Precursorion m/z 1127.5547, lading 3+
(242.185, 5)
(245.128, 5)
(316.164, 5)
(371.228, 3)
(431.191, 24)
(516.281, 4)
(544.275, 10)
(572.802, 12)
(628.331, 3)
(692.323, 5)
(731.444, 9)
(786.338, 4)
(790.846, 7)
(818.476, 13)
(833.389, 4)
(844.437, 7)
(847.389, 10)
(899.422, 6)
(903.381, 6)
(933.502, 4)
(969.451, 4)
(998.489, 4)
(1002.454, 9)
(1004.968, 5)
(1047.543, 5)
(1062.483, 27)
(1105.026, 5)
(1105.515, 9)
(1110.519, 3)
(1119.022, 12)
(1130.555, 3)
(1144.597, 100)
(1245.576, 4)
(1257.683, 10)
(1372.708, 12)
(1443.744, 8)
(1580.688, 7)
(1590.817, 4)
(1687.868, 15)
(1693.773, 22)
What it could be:
- LKEQEC(cam)DVKDYGDLPFADIPNDSPFQIVK 99%
Modifications: carbamidomethylation on C6
Molecular formula: C151H230N36O50S
Matched intensity: 90%
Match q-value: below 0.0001
Protein match: Arginase-1 (ARG1, P05089)
Location: 40-68
Species: Homo sapiens
Order taken from the database: L1-K2, Q4-E5, C6-D7, Y11-D13, P24-K29
Assigned peaks: b2 (242.19), int. PF (245.13), int. PFA (316.16), b3 (371.23), int. PFAD (431.19), int. PFADI (544.28), y10²⁺ (572.80), b5 (628.33), y6 (731.44), b13²⁺ (790.85), y7 (818.48), y15²⁺ (844.44), b14²⁺ (847.39), b7 (903.38), y8 (933.50), b16²⁺ (969.45), b8 (1002.45), b17²⁺ (1004.97), y9 (1047.54), b18²⁺ (1062.48), b19-NH3²⁺ (1110.52), b19²⁺ (1119.02), b9 (1130.56), y10 (1144.60), b10 (1245.58), y11 (1257.68), y12 (1372.71), y13 (1443.74), b13 (1580.69), y14 (1590.82), y15 (1687.87), b14 (1693.77)

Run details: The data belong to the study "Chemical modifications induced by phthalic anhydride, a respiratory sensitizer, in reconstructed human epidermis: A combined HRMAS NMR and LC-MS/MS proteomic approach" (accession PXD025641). The analysed material came from Homo sapiens. Conditions of this sample: material: reconstructed human epidermis. Enzymatic digestion was performed using trypsin. Measured on Q Exactive HF.